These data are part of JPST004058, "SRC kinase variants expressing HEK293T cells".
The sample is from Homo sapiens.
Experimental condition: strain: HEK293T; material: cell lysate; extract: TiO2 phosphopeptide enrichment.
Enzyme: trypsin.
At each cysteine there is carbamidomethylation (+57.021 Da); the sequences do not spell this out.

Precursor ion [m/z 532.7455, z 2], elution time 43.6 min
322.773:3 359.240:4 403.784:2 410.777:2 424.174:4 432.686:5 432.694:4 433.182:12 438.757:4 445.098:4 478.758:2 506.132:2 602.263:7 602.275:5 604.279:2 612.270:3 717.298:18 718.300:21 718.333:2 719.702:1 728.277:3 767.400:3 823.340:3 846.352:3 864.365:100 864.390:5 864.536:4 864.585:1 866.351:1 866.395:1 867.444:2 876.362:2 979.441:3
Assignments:
  359.240 y(3)
  602.275 y(4)
  717.298 y(5)
  864.365 y(6)
  432.686 y(6)^2
  846.352 y(6)-H2O
  424.174 y(6)-NH3^2
  506.132 FDY[Phospho] internal
Suggested sequence: SIFDY[Phospho]ALR
How sure: almost certain, 99%
Not ruled out: none close
Modifications: phosphorylation on Y5 | Molecular formula: C46H70N11O16P | Theoretical neutral mass: 1063.4740 Da | Matched intensity: 60% | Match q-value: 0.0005 | From protein: Phosphoinositide 3-kinase regulatory subunit 4 (PIK3R4, Q99570) | Location: 727-734 | Neutral mass: 1063.476 Da | Stretches of unproven order: S1-I2, A6-R8